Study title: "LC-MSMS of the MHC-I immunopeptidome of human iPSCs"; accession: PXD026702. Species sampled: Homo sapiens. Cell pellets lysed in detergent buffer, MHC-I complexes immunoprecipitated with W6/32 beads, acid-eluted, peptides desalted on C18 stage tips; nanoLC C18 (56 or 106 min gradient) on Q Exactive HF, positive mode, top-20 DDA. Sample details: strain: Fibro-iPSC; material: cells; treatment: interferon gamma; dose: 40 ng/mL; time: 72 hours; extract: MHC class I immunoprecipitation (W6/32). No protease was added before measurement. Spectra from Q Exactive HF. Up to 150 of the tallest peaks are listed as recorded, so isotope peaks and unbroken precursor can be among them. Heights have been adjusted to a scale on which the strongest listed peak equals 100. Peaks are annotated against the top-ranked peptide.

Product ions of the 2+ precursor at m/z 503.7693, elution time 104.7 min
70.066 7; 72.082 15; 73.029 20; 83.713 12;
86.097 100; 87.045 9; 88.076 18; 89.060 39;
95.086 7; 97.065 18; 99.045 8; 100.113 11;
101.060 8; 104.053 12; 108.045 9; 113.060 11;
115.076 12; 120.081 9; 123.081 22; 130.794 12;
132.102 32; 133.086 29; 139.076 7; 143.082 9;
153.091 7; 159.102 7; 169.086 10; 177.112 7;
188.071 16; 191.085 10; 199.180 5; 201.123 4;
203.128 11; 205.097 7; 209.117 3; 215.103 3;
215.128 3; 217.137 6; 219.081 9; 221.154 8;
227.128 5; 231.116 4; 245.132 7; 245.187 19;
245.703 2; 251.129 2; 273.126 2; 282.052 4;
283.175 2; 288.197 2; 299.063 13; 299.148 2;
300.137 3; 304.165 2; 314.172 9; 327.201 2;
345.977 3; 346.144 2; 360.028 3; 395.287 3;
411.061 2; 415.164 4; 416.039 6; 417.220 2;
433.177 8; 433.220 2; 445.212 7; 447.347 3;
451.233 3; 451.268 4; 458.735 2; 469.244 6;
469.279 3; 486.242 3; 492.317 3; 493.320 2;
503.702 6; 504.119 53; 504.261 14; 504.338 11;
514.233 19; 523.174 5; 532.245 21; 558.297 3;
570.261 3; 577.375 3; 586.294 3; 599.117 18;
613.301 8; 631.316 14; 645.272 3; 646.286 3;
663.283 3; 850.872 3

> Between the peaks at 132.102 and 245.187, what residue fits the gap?
The gap comes to 113.085. The residue that fits is leucine or isoleucine (L/I), residue mass 113.084.

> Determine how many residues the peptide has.
It has 9 residues.

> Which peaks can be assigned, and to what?
| m/z | ion |
|---|---|
| 132.10 | y(1) |
| 245.19 | y(2) |
| 219.08 | b(2) |
| 433.18 | b(4) |
| 532.25 | b(5) |
| 631.32 | b(6) |
| 300.14 | b(3)-H2O |
| 415.16 | b(4)-H2O |
| 514.23 | b(5)-H2O |
| 613.30 | b(6)-H2O |
| 191.09 | a(2) |
| 314.17 | int. VDV |
| 346.14 | int. MVD |
| 445.21 | int. MVDV |
| 72.08 | V immonium |
| 86.10 | L/I immonium |
| 104.05 | M immonium |

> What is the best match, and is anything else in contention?
SMVDVVMLL - 99%

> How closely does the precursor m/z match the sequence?
The m/z calculates to 503.7692, so the error is +0.2 ppm.

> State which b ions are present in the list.
b2, b4, b5 and b6.

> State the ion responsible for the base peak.
m/z 86.097 is assigned as L/I immonium, that is, the immonium ion of leucine or isoleucine.